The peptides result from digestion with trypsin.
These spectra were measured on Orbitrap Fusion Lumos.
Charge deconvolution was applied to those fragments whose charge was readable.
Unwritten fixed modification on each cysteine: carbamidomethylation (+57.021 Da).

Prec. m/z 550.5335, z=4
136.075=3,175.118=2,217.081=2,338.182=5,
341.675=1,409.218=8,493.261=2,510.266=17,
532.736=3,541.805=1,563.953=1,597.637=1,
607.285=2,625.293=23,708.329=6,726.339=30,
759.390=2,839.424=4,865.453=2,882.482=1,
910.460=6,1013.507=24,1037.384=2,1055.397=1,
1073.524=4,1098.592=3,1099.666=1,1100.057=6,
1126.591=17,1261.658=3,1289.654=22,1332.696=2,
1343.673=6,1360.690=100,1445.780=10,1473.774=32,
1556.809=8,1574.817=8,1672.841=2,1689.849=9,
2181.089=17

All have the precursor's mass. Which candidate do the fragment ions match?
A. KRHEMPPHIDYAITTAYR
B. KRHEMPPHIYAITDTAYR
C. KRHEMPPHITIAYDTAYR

Which one? B, KRHEMPPHIYAITDTAYR. Count the b and y ions that match: 12 for A, 20 for B and 14 for C.

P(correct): 99%
Peaks accounted for:
y1 +R 175.118
y2 +Y 338.182
y3 +A 409.218
y4 +T 510.266
y5 +D 625.293
y6 +T 726.339
y7 +I 839.424
y8 +A 910.460
y9 +Y 1073.524
y13^2 759.390
b5^2 341.675
b8 +PPH 1013.507
b9 +I 1126.591
b10 +Y 1289.654
b11 +A 1360.690
b12 +I 1473.774
b13 +T 1574.817
b14 +D 1689.849
b14^3 563.953
b15^3 +T 597.637
y5-H2O 607.285
y6-H2O 708.329
b11-NH3 1343.673
b13-H2O 1556.809
a9 1098.592
a10 1261.658
a11 1332.696
a12 1445.780
p^2 1100.057
int TD 217.081
imm Y 136.075